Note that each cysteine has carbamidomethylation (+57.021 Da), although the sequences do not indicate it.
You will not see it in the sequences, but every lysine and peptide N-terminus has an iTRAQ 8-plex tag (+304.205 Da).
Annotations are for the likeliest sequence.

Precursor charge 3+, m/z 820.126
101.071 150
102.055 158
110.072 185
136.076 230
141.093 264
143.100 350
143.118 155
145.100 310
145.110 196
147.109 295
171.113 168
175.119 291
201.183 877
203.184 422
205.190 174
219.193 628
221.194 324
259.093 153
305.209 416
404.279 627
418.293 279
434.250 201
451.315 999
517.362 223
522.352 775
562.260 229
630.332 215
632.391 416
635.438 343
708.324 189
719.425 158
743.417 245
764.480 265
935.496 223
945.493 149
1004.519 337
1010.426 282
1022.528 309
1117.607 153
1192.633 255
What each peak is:
y1: 451.315
y2: 522.352
y3: 635.438
y4: 764.480
b1: 404.279
b2: 517.362
b3: 632.391
b4: 719.425
b6: 935.496
b7: 1022.528
b9: 1192.633
b7-H2O: 1004.519
b8-H2O: 1117.607
int IG-CO: 143.118
int IG: 171.113
imm. Q: 101.071
imm. E: 102.055
intact tag: 305.209
Leading candidate: VLDSSESIGLQNFEIAK - 0.99
Mods: only the fixed ones; Formula: C95[13C]14H180N26[15N]2O35; Matched intensity: 49%; Bonds covered: 11 of 16; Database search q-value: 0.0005; Protein: Collagen alpha-1(VI) chain (COL6A1, P12109); Species: Homo sapiens; Observed mass: 2457.356 Da; Order taken from the database: S5-E6, I8-G9, L10-F13

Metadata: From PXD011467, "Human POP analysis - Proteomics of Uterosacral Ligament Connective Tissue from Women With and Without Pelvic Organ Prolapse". This one is from Homo sapiens. Proteolysis was carried out with trypsin. Analysis was carried out on Q Exactive.